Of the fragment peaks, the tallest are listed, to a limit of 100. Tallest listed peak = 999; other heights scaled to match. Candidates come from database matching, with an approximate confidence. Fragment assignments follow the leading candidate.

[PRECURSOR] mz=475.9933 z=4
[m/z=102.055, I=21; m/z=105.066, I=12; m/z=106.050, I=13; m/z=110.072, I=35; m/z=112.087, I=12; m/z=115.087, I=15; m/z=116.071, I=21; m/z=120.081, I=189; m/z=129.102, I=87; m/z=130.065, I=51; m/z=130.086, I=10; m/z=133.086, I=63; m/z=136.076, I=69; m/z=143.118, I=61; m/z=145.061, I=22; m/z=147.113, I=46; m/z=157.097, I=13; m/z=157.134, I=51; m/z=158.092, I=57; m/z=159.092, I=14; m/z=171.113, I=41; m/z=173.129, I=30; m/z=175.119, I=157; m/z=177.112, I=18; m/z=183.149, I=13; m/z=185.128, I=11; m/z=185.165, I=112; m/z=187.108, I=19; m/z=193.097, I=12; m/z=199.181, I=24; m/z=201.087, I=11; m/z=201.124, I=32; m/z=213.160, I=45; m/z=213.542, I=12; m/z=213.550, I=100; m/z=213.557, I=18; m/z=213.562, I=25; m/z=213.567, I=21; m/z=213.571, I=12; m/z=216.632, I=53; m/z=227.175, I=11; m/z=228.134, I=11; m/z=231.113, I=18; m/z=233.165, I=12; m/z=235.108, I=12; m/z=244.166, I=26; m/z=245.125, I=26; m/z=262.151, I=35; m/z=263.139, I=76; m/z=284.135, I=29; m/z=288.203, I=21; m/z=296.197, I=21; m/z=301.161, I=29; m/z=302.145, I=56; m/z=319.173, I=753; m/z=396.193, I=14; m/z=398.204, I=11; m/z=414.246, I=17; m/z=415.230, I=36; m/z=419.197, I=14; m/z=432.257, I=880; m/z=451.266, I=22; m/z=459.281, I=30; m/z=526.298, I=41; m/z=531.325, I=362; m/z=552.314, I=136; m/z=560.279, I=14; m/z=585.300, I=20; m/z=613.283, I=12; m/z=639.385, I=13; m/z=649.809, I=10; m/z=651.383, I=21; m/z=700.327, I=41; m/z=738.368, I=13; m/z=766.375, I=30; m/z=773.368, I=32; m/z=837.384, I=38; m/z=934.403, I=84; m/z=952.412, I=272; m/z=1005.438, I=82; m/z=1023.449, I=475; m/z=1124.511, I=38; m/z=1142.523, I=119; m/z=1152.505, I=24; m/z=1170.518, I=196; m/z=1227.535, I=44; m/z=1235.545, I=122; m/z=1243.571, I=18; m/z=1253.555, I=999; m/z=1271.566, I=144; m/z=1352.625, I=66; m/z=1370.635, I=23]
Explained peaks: 102.055 (a(1)), 110.072 (imm(H)), 112.087 (imm(R-NH3)), 120.081 (imm(F)), 143.118 (internal IG-CO), 145.061 (internal GS), 157.134 (internal AL-CO), 158.092 (y(1)-NH3), 171.113 (internal IG), 173.129 (internal TV-CO), 175.119 (y(1)), 185.128 (internal AL), 185.165 (internal VI-CO), 201.087 (b(2)), 201.124 (internal TV), 213.160 (internal VI), 216.632 (y(4)^2+), 245.125 (y(2)-NH3), 262.151 (y(2)), 301.161 (y(3)-H2O), 302.145 (y(3)-NH3), 319.173 (y(3)), 414.246 (y(4)-H2O), 415.230 (y(4)-NH3), 419.197 (b(7)^2+), 432.257 (y(4)), 531.325 (y(5)), 585.300 (b(5)), 700.327 (b(6)), 837.384 (b(7)), 934.403 (b(8)-H2O), 952.412 (b(8)), 1005.438 (b(9)-H2O), 1023.449 (b(9)), 1142.523 (a(10)), 1152.505 (b(10)-H2O), 1170.518 (b(10)), 1243.571 (a(11)), 1253.555 (b(11)-H2O), 1271.566 (b(11)), 1352.625 (b(12)-H2O), 1370.635 (b(12))
Peptide matches:
1) EALRDDHDAFTVVIGSR: 99%
Precursor mass error: +0.1 ppm
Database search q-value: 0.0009
Measured neutral mass: 1899.944 Da

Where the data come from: The sample comes from Nicotiana benthamiana. Experimental condition: material: leaf; extract: streptavidin-enriched biotinylated proteins; treatment: biotin labelling; method: Q Exactive HF, top7; pooled peak list. Cleavage enzyme: trypsin. Charge deconvolution was applied to those fragments whose charge was readable.